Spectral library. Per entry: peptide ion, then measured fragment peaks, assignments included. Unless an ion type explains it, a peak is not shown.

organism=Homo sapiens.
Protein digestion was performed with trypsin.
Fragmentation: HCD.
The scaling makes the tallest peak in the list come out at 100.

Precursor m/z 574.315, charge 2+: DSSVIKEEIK
84.081 53 K-NH3 immonium
86.097 43 L/I immonium
102.056 13 E immonium
129.102 67 y1-H2O
130.086 40 y1-NH3
147.113 75 y1
175.071 40 a2
185.056 14 b2-H2O
203.066 21 b2
242.187 16 y2-H2O
260.197 78 y2
272.088 76 b3-H2O
290.098 21 b3
371.156 38 b4-H2O
389.167 27 b4
473.283 36 y8²⁺
500.271 26 y4-H2O
502.253 12 b5
516.800 37 y9²⁺
518.282 27 y4
565.312 17 precursor-H2O²⁺
646.379 71 y5
759.467 100 y6
858.533 29 y7
888.436 38 b8
945.564 15 y8
Assignment confidence: confident, 99%